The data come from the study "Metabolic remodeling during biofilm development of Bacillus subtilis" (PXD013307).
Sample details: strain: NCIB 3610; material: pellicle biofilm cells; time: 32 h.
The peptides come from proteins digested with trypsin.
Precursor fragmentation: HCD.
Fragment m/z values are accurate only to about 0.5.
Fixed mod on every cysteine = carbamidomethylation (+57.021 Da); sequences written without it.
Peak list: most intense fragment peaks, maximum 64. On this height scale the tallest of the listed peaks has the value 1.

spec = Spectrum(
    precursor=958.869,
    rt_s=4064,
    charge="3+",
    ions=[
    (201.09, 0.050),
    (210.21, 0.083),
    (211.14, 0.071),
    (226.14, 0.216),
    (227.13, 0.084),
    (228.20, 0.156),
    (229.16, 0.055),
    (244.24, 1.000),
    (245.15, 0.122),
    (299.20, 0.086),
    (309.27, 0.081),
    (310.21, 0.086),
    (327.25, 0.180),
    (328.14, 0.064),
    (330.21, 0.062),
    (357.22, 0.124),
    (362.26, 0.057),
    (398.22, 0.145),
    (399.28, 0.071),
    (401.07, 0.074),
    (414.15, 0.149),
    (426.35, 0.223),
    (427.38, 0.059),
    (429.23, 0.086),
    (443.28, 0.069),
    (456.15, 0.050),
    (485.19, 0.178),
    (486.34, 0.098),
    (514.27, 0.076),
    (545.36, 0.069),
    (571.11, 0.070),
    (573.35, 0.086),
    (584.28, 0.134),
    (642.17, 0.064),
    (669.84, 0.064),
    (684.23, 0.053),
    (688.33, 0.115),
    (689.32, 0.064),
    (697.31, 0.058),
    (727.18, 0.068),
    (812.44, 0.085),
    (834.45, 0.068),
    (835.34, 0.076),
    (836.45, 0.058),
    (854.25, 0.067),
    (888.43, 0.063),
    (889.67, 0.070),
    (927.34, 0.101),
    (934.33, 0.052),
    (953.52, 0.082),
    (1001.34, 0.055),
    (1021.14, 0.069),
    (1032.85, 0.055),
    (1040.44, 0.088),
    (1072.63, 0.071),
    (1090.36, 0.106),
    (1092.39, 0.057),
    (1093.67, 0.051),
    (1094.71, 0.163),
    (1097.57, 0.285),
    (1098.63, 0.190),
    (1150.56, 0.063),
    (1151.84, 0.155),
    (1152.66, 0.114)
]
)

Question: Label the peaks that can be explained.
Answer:
210.21,b2-H2O
226.14,y2-H2O
228.20,b2
244.24,y2
299.20,a3
309.27,b3-H2O
310.21,b3-NH3
327.25,b3
357.22,y3
414.15,y4
426.35,b4
427.38,b4 M+1
485.19,y5
545.36,a5
573.35,b5
584.28,y6
669.84,y13++
688.33,b6
689.32,b6 M+1
697.31,y7
812.44,y8
834.45,y16++
835.34,b7
889.67,b16++
927.34,y9
1040.44,y10
1092.39,b10
1097.57,y11
1098.63,y11 M+1
1151.84,y22++

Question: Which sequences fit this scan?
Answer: KVVVFDFGSLDTLDKLGLDDIVAGLPK, 99%

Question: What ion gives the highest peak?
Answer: That's y2 at m/z 244.24, in other words the last 2 residues (PK), charge 1+.

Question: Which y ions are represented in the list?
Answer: y2, y3, y4, y5, y6, y7, y8, y9, y10, y11, y13, y16 and y22.

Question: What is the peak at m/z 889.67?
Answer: Assignment for m/z 889.67: b16++, i.e. the first 16 residues (KVVVFDFGSLDTLDKL), charge 2+.